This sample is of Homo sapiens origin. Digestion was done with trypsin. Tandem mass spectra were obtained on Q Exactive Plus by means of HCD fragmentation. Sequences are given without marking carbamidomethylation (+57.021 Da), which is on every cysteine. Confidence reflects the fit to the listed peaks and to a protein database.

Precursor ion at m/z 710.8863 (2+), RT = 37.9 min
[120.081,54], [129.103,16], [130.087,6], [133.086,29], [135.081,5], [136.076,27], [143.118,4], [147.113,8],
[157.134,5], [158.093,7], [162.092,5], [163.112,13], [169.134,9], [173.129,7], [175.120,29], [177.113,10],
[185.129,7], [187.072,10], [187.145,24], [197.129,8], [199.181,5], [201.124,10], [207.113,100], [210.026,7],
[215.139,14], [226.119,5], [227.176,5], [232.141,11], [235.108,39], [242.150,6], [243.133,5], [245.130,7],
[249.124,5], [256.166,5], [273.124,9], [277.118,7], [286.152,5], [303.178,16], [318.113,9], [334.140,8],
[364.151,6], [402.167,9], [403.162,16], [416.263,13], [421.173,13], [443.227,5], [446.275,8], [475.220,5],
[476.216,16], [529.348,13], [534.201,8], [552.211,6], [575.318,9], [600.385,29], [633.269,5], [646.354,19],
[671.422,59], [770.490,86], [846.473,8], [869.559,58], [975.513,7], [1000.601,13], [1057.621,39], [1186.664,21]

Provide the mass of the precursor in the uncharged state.
By the relation M = (m/z − 1.00728) × 2, M is 1419.758 Da.

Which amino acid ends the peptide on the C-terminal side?
R, arginine.

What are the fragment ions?
y1 +R = 175.120; y2 +G = 232.141; y3 +A = 303.178; y4 +L = 416.263; y5 +L = 529.348; y6 +A = 600.385; y7 +A = 671.422; y8 +V = 770.490; y9 +V = 869.559; y10 +M = 1000.601; y11 +G = 1057.621; y12 +E = 1186.664; b2 +SF = 235.108; b3 +E = 364.151; b4 +G = 421.173; b5 +M = 552.211; y1-NH3 = 158.093; y3-NH3 = 286.152; b4-H2O = 403.162; b5-H2O = 534.201; b6-H2O = 633.269; a2 = 207.113; int AL-CO = 157.134; int AL = 185.129; int EG = 187.072; int LL-CO = 199.181; int LL = 227.176; int VAA = 242.150; int FE-CO = 249.124; int AAL = 256.166; int FE = 277.118; int EGM = 318.113; int FEG = 334.140; Imm-F = 120.081

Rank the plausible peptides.
SFEGMVVAALLAGR
Confidence: very high
Runners-up: nothing close
Probable second peptide in the scan: TIEEVYMSSIESLAEVTAR (3+, m/z 710.02): b2 = 215.139; y4 = 446.275; y5 = 575.318; y6 = 646.354; y8 = 846.473; y9 = 975.513